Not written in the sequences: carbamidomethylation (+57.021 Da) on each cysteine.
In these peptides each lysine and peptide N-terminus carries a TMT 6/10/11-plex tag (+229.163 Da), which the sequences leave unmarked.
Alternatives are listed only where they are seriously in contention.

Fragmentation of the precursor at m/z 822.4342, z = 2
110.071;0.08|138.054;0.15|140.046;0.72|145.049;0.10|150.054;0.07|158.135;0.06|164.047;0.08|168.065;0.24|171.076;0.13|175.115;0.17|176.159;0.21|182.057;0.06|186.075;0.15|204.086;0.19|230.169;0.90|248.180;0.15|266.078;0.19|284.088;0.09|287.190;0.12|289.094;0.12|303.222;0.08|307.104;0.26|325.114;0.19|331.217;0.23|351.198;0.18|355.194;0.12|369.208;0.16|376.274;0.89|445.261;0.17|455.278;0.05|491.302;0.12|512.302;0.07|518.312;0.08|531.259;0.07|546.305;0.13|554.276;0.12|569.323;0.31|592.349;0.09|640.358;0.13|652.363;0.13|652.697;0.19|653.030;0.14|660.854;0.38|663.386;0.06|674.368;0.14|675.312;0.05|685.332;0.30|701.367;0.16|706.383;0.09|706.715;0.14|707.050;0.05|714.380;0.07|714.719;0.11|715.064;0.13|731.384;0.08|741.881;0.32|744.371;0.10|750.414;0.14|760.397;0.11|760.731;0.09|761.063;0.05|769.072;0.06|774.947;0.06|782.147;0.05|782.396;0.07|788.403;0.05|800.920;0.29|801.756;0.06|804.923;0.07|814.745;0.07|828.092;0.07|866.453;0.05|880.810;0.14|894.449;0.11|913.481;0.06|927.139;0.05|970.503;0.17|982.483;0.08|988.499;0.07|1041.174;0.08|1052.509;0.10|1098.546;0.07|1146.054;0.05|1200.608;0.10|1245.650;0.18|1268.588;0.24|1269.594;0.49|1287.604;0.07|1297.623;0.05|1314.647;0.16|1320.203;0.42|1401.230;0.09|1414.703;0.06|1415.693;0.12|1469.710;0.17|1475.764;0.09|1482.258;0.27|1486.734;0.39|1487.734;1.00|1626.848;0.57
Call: TNTQGYSATDK
Match probability: 99%
Mods: only the fixed ones | Elemental formula: C64[13C]8H116N16[15N]2O25 | Precursor mass error: -1.8 ppm | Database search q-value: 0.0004 | Observed mass: 1642.854 Da | Order not fixed by the main ion series: none
Peak labels: tag ion (230.169), y1 (376.274), b10 (1268.588), b1 (331.217), b2 (445.261), y7 (970.503), b4 (674.368), y5 (750.414), b3 (546.305), y2 (491.302), b6 (894.449), b8 (1052.509), y3 (592.349), b5 (731.384), a3 (518.312), a1 (303.222), y8 (1098.546), y4 (663.386), y6 (913.481), a6 (866.453)

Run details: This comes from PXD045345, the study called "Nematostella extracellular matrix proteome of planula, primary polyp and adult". The sample was taken from Nematostella vectensis. Sample details: material: decellularized mesoglea (extracellular matrix). Enzyme: trypsin. Which instrument? Q Exactive.